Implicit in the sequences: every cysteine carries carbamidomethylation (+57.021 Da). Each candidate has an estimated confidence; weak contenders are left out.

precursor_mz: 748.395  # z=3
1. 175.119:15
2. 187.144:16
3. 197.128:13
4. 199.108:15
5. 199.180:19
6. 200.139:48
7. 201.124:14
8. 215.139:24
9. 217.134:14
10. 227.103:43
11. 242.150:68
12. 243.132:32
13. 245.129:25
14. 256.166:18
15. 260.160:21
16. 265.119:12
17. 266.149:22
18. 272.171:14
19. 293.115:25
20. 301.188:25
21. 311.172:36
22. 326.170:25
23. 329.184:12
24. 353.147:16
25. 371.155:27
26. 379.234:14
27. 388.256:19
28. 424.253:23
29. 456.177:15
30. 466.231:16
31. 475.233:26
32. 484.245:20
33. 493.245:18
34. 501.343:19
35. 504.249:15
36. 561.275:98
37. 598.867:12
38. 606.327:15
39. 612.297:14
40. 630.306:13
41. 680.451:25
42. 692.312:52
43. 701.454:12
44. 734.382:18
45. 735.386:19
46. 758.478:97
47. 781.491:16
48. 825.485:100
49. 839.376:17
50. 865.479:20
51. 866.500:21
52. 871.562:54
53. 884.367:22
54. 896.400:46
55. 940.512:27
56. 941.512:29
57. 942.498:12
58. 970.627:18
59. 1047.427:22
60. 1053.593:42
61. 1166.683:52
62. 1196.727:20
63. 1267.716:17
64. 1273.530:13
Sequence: YEYLGEEYPEVLGSILGALK
Estimated probability: 99%
PTMs: none
Calculated monoisotopic mass: 2242.1409 Da
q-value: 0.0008
Neutral mass: 2242.163 Da
Residues whose order the peaks leave open: Y1-E2, L4-E7, P9-E10, S14-I15, G17-K20
Matched peaks:
- y8, 758.478
- internal-LGA, 242.150
- y9, 871.562
- b2, 293.115
- internal-PEV, 326.170
- b8, 1047.427
- b7, 884.367
- y12, 1196.727
- y4, 388.256
- y5, 501.343
- y10, 970.627
- b3, 456.177
- b10, 1273.530
- y12++, 598.867
- a2, 265.119
- y7, 701.454

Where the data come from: The sample derives from Homo sapiens. Sample details: material: cells; extract: anti-Flag immunoprecipitation. Digestion enzyme: trypsin. Measured on Q Exactive HF (HCD).